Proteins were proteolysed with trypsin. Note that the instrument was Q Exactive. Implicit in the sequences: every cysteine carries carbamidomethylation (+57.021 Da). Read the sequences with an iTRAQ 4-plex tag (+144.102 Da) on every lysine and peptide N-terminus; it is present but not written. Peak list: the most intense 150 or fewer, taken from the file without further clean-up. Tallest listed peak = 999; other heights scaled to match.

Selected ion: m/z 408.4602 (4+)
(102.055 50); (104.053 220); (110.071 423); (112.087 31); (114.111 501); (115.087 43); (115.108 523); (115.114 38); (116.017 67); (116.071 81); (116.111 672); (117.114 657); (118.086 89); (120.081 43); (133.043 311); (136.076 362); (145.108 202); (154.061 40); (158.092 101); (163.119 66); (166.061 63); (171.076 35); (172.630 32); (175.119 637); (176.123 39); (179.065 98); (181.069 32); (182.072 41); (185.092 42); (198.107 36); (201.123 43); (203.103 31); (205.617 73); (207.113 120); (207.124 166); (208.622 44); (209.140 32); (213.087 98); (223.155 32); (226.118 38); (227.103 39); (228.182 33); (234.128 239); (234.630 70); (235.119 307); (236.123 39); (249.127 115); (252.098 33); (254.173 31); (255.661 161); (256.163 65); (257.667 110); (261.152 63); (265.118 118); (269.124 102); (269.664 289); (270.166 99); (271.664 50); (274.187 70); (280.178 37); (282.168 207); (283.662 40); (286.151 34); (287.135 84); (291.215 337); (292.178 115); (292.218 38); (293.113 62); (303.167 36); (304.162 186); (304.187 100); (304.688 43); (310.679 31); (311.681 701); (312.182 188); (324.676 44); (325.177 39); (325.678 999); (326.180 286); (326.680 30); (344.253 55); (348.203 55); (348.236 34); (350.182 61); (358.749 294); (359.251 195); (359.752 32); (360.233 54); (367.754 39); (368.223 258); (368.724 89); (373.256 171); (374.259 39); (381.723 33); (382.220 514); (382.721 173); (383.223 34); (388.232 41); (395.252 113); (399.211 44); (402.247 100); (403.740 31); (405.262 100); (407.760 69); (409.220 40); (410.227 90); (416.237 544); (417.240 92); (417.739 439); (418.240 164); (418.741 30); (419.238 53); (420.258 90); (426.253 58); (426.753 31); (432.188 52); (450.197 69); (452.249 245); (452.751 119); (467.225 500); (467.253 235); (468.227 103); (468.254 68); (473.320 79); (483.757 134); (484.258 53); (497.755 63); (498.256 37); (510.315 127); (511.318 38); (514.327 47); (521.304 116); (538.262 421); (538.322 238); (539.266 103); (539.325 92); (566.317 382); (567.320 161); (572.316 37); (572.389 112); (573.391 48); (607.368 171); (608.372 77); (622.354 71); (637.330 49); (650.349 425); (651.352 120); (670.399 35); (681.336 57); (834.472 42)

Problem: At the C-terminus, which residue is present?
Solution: R = arginine.

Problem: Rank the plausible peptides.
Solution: RDPHLACVAYER (confidence 0.99)

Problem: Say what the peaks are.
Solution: 102.06 immonium E, 110.07 immonium H, 112.09 immonium R-17, 114.11 reporter ion, 115.11 reporter ion, 115.11 reporter ion, 116.11 reporter ion, 117.11 reporter ion, 133.04 immonium C(cam), 136.08 immonium Y, 145.11 cleaved tag, 158.09 y(1)-17, 175.12 y(1), 176.12 y(1) iso1, 208.62 b(2)(2+), 286.15 y(2)-18, 287.14 y(2)-17, 304.16 y(2), 325.68 b(4)(2+), 326.18 b(4)(2+) iso1, 326.68 b(4)(2+) iso2, 348.20 int(PHL), 382.22 b(5)(2+), 382.72 b(5)(2+) iso1, 383.22 b(5)(2+) iso2, 399.21 b(2)-17, 416.24 b(2), 417.24 b(2) iso1, 417.74 b(6)(2+), 418.24 b(6)(2+) iso1, 418.74 b(6)(2+) iso2, 419.24 int(PHLA), 450.20 y(3)-17, 467.23 y(3), 468.23 y(3) iso1, 497.76 b(7)(2+), 498.26 b(7)(2+) iso1, 538.26 y(4), 539.27 y(4) iso1, 622.35 a(4), 637.33 y(5), 650.35 b(4), 651.35 b(4) iso1, 834.47 b(6)

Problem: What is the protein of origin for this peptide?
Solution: Clathrin heavy chain 1 (Cltc, Q68FD5), residues 912 to 923 (other genes whose proteins hold it: 1).

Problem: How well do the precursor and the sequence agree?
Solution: The error is -3.1 ppm relative to the theoretical m/z of 408.4615.